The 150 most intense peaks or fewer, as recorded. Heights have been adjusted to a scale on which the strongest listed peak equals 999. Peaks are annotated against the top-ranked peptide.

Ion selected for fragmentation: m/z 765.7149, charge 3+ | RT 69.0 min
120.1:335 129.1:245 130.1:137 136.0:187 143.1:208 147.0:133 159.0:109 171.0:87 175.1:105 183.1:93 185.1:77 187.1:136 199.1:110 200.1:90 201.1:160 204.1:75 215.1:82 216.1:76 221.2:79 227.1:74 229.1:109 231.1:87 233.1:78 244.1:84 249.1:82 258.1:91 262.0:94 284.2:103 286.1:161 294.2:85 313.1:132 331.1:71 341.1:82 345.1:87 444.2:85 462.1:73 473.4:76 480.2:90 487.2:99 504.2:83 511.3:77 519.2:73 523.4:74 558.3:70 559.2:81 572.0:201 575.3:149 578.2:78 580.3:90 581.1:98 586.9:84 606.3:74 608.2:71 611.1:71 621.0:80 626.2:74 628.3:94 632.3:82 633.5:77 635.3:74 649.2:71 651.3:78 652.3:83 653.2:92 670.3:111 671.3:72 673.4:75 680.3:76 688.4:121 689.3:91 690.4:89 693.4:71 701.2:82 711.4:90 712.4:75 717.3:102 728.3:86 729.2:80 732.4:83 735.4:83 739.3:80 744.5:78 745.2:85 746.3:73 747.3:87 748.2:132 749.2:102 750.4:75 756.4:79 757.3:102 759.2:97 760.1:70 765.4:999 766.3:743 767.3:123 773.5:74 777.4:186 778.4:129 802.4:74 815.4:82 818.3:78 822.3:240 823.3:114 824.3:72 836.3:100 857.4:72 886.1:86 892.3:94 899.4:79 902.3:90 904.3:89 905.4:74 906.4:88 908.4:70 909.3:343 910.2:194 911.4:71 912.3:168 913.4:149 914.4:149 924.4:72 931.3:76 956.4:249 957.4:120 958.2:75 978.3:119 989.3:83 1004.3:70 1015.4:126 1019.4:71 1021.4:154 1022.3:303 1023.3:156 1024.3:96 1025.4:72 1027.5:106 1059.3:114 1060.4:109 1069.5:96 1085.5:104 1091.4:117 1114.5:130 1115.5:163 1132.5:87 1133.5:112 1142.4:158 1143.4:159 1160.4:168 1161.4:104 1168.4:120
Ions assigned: 147.0 (y1), 294.2 (y2), 480.2 (y4), 651.3 (y6), 822.3 (y8), 909.3 (y9), 1022.3 (y10), 956.4 (y18²⁺), 912.3 (b9), 1059.3 (b10), 1160.4 (b11), 908.4 (b18²⁺), 519.2 (y5-H2O), 747.3 (y7-H2O), 892.3 (y9-NH3), 652.3 (b7-H2O), 653.2 (b7-NH3), 120.1 (immonium F), 823.3 (y8 iso1), 910.2 (y9 iso1), 1023.3 (y10 iso1), 1161.4 (b11 iso1)
Best candidate: KGTPNGDLEFTILSGNNGDAFK
Conf.: 99%
Mods: none; Monoisotopic mass: 2294.1179 Da; Bond coverage: 11 of 21; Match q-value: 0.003; Residues whose order the peaks leave open: K1-P4, N5-E9, G15-N16, N17-G18, D19-A20

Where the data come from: The sample comes from Exaiptasia diaphana. Sample details: material: host tissue fraction (symbionts removed). The proteins underwent trypsin digestion. MS instrument: Orbitrap Fusion Lumos | fragmentation: HCD. Fragments were measured at unit resolution, so match them within 0.5 m/z.